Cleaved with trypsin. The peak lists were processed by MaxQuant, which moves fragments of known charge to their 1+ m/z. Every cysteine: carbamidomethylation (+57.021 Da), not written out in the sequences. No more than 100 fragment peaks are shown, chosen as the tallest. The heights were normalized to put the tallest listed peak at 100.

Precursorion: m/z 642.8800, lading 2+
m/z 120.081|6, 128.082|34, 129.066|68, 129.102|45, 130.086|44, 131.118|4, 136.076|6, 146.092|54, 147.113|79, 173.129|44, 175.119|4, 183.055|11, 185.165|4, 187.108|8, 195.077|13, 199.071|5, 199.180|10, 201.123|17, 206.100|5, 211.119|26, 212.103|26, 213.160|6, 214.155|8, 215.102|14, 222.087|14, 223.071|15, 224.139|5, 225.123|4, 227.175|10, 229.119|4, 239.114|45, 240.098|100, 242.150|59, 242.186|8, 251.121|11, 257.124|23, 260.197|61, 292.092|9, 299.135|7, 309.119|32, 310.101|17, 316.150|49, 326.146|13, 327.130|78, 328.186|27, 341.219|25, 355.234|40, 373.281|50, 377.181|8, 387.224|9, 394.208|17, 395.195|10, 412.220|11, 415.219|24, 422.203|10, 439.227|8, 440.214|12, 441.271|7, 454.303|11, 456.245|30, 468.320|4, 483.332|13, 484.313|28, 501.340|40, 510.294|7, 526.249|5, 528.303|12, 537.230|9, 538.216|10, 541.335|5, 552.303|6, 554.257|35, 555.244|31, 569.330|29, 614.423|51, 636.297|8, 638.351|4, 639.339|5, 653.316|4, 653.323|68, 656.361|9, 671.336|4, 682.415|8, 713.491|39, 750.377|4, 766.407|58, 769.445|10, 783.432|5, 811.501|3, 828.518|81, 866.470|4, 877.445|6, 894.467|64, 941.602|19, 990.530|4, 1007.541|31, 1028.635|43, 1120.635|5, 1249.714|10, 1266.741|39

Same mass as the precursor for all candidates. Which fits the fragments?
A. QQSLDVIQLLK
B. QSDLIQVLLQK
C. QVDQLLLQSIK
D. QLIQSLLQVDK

Answer: A, QQSLDVIQLLK. For the b and y ions, the match counts are 11 for A, 2 for B, 2 for C and 3 for D.

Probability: 99%
Peak assignments: y1-H2O (129.10) | y1-NH3 (130.09) | y1 (147.11) | internal SL-CO (173.13) | internal VI-CO (185.17) | internal DV-CO (187.11) | internal LL-CO (199.18) | internal SL (201.12) | internal VI (213.16) | internal IQ-CO (214.16) | internal DV (215.10) | internal LL (227.18) | internal LD (229.12) | b2-H2O (239.11) | b2-NH3 (240.10) | internal IQ (242.15) | y2-H2O (242.19) | b2 (257.12) | y2 (260.20) | internal SLD (316.15) | b3-H2O (326.15) | b3-NH3 (327.13) | internal LDV (328.19) | internal VIQ (341.22) | internal IQL (355.23) | y3 (373.28) | internal SLDV (415.22) | b4-H2O (439.23) | b4-NH3 (440.21) | internal LDVI (441.27) | internal VIQL (454.30) | internal DVIQ (456.25) | internal IQLL (468.32) | y4-H2O (483.33) | y4-NH3 (484.31) | y4 (501.34) | b5-H2O (554.26) | b5-NH3 (555.24) | y5 (614.42) | b6-H2O (653.32) | b6 (671.34) | y6 (713.49) | b7-H2O (766.41) | y7 (828.52) | b8-H2O (894.47) | y8 (941.60) | y9 (1028.64) | b10-H2O (1120.64)